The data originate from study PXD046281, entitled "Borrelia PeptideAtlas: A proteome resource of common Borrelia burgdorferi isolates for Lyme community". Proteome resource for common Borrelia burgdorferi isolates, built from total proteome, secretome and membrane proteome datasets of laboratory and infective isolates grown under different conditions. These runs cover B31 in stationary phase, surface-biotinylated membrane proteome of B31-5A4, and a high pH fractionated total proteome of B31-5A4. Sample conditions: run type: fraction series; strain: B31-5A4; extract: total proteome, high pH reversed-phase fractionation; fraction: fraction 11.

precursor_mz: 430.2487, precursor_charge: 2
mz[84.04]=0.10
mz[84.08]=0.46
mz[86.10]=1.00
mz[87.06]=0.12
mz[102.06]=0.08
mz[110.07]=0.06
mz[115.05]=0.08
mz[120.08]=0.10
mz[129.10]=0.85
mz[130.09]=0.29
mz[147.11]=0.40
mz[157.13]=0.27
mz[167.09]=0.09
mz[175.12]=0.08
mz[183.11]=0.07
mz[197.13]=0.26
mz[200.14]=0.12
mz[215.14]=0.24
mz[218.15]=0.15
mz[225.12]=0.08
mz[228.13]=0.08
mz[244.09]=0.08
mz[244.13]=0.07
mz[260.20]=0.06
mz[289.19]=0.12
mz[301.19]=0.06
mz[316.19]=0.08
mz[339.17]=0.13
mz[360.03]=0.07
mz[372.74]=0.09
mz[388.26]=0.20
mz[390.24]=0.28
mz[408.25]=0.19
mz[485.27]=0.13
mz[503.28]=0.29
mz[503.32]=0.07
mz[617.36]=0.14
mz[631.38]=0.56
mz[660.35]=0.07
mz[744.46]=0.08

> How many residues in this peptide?
The peptide has 8 residues.

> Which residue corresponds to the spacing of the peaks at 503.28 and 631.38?
The observed gap, 128.10, agrees with the residue mass of lysine (K), 128.09.

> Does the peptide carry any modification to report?
Yes - deamidation on N4.

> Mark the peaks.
[(147.11, "y1+"), (218.15, "y2+"), (388.26, "y4+"), (503.28, "y5+"), (631.38, "y6+"), (316.19, "y6++"), (744.46, "y7+"), (372.74, "y7++"), (129.10, "y1-H2O+"), (130.09, "y1-NH3+"), (200.14, "y2-H2O+"), (244.13, "internal KN[Deamidated]"), (84.08, "immonium K-NH3"), (86.10, "immonium L/I")]

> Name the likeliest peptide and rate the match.
1) DLKN[Deamidated]LGAK (0.99)